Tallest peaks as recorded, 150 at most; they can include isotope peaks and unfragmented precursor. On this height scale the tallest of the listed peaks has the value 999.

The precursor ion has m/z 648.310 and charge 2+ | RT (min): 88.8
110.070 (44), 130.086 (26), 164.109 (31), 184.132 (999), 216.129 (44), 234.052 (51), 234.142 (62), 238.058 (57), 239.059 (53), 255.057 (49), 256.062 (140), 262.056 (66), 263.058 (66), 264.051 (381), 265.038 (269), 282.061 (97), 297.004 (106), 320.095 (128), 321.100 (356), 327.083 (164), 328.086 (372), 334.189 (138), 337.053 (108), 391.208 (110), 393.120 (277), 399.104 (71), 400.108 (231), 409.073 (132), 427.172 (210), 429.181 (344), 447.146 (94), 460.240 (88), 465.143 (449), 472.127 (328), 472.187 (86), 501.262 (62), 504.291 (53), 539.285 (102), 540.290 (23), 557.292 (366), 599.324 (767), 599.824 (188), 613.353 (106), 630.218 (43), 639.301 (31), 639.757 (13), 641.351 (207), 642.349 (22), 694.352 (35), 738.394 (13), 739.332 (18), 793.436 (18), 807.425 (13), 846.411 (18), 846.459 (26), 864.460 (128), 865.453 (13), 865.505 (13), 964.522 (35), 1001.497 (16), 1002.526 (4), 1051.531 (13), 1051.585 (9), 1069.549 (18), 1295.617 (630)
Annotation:
y2 +SK: 234.142
y4 +PE: 460.240
y5 +P: 557.292
y6 +H: 694.352
y7 +L: 807.425
y8 +G: 864.460
y9 +H: 1001.497
y9++: 501.262
b6: 739.332
y1-NH3: 130.086
y5-H2O: 539.285
y8-H2O: 846.459
b3-H3PO4: 334.189
b4-H3PO4: 391.208
b5-H3PO4: 504.291
b6-H3PO4: 641.351
b7-H3PO4: 738.394
b10-H3PO4: 1051.531
precursor-H3PO4++: 599.324
precursor-H2O++: 639.301
precursor: 1295.617
immonium H: 110.070
y5-H2O M+1: 540.290
precursor-H3PO4++ M+1: 599.824
b6-H3PO4 M+1: 642.349
Putative peptide: T[+79.9663]LHGLHPPESK
Chance of being right: 0.99
Alternatives: nothing close
Mods: phosphorylation on T1; Molecular formula: C54H87N16O19P; Calculated mass: 1294.6071 Da; Bonds covered: 7 of 10; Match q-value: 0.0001

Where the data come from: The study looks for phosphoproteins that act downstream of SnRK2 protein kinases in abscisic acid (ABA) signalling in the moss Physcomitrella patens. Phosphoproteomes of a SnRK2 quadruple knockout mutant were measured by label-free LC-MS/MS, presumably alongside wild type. Sample details: organism: Physcomitrella patens. Enzyme used for proteolysis: trypsin. Mass spectrometer used: TripleTOF 5600.